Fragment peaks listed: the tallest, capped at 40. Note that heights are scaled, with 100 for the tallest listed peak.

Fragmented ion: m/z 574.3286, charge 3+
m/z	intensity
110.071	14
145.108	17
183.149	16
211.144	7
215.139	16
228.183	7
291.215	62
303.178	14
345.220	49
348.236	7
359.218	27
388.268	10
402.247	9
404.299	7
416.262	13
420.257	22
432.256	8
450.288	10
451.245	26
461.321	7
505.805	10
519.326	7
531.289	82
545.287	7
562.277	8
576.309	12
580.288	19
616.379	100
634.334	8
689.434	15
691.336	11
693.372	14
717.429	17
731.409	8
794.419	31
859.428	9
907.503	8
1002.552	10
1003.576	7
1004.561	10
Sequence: [iTRAQ4plex]-K[iTRAQ4plex]YHPLTLEC[Carbamidomethyl]K[iTRAQ4plex] [almost certain]
PTMs: an iTRAQ 4-plex tag on the N-terminus, an iTRAQ 4-plex tag on K1, carbamidomethylation on C9 and an iTRAQ 4-plex tag on K10 | Precursor mass error: -3.9 ppm | Explained intensity: 38% | Bonds covered: 7 of 9 | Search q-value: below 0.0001 | Protein match: Sperm-associated microtubule inner protein 5 (Spmip5, Q9CQT6) | Taxon: Mus musculus | Observed mass: 1719.964 Da | Residues the ladder does not order: K1-H3
Assigned peaks: 291.215 -> y1, 794.419 -> y5, 359.218 -> b3^2, 451.245 -> y2, 580.288 -> y3, 717.429 -> b3, 145.108 -> intact tag, 689.434 -> a3, 693.372 -> y4, 110.071 -> H immonium, 1004.561 -> y7, 505.805 -> b6-18^2, 562.277 -> y3-18, 907.503 -> y6

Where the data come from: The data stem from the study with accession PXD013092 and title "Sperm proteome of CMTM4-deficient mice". This sample is of Mus musculus origin. Conditions of this sample: material: sperm; itraq mix: Cmtm4 knockout and wild type. Enzymatic digestion was performed using trypsin. The instrument was Q Exactive.